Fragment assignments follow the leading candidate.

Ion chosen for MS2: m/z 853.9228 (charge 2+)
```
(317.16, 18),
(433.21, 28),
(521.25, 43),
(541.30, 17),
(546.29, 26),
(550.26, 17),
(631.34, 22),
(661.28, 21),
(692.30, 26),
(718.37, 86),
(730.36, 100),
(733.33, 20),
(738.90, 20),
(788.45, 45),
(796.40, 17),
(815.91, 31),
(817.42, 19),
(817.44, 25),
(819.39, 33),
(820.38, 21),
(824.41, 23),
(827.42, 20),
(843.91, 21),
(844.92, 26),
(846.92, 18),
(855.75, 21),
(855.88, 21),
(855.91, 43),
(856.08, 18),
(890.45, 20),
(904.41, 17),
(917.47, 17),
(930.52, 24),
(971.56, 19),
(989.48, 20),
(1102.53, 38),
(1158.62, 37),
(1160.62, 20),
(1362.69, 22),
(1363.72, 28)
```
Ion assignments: y6 718.37; y11 1158.62; precursor-H2O++ 844.92; y7 817.44; y8 930.52; y13 1362.69; y5 631.34; b10 989.48; a3 317.16
Candidate: AC(+57.02)IGFGGNLVSIQNEK
Confidence in the match: 0.90
Mods: carbamidomethylation on C2
Monoisotopic mass: 1705.8458 Da
Intensity explained: 25%
Cleavages seen: 6 of 15
Protein: Macrophage mannose receptor 1 (MRC1, P22897)
Position in protein: 976-991
Species: Homo sapiens
Measured neutral mass: 1705.831 Da
Order not shown by the fragments: A1-I3, G4-F5, G6-N8, I12-K16

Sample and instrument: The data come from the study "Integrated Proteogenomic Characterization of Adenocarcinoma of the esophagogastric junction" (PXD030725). Sample source (organism): Homo sapiens. The sample: material: esophagogastric junction tissue. Protein digestion was performed with trypsin. The measurements were made on autoflex.